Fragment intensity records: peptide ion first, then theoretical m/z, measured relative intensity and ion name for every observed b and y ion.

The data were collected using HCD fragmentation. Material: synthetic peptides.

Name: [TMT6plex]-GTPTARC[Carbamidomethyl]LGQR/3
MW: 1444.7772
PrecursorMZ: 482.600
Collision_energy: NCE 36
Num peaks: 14
175.1190 73 y1
287.1917 8 b1
360.1990 39 y3
388.2393 100 b2
407.2426 26 b6^2+
473.2831 39 y4
487.2580 19 b7^2+
543.8000 13 b8^2+
572.3107 30 b9^2+
580.3036 8 y10^2+
586.3398 42 b4
633.3137 75 y5
636.3400 47 b10^2+
657.3769 20 b5

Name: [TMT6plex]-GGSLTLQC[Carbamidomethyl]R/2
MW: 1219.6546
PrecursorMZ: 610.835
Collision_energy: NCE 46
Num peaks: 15
175.1190 77 y1
287.1917 15 b1
335.1496 19 y2
344.2131 19 b2
431.2452 98 b3
463.2082 11 y3
544.3292 100 b4
576.2922 10 y4
645.3769 95 b5
677.3399 9 y5
758.4610 14 b6
790.4240 4 y6
877.4560 2 y7
886.5195 4 b7
934.4775 4 y8

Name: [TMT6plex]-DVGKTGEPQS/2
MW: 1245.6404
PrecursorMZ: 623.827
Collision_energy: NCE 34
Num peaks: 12
234.1084 14 y2
331.1612 100 y3
345.1971 15 b1
444.2656 5 b2
458.7505 10 b7^2+
501.2870 6 b3
507.2769 10 b8^2+
571.3062 17 b9^2+
629.3820 18 b4
730.4297 5 b5
787.4511 10 b6
916.4937 96 b7

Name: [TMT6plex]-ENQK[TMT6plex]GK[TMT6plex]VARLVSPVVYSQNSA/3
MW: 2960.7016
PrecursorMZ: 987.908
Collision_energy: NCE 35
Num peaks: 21
177.0870 16 y2
291.1299 16 y3
359.2128 11 b1
419.1885 5 y4
473.2557 6 b2
506.2205 6 y5
686.9294 6 b6^2+
736.4636 5 b7^2+
771.9822 6 b8^2+
850.0327 14 b9^2+
906.5748 8 b10^2+
956.1089 22 b11^2+
958.5722 17 b4
999.6250 27 b12^2+
1048.1514 11 b13^2+
1097.6855 100 b14^2+
1147.2197 98 b15^2+
1228.7515 39 b16^2+
1272.2675 18 b17^2+
1336.2968 14 b18^2+
1393.3182 3 b19^2+

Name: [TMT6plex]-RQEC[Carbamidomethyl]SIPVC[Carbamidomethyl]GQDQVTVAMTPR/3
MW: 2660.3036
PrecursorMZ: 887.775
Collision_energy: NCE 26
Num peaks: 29
175.1190 10 y1
272.1717 20 y2
373.2194 10 y3
445.7212 20 b5^2+
502.2632 50 b6^2+
504.2599 10 y4
550.7896 20 b7^2+
575.2970 30 y5
600.3239 40 b8^2+
674.3654 20 y6
680.3392 30 b9^2+
772.8792 30 b11^2+
775.4131 50 y7
829.9031 60 y15^2+
830.3926 100 b12^2+
874.4815 30 y8
894.4219 50 b13^2+
943.9562 30 b14^2+
994.4800 10 b15^2+
1002.5401 30 y9
1003.5192 70 b6
1079.5327 10 b17^2+
1117.5670 30 y10
1199.6404 10 b8
1245.6256 10 y11
1302.6471 20 y12
1462.6777 20 y13
1658.7988 20 y15
1659.7781 10 b12

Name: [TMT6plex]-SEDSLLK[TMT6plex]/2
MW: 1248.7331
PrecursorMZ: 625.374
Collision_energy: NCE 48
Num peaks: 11
317.2022 23 b1
376.2757 55 y1
446.2448 18 b2
489.3598 21 y2
561.2718 100 b3
602.4438 5 y3
648.3038 55 b4
689.4759 11 y4
761.3879 19 b5
804.5028 4 y5
874.4719 5 b6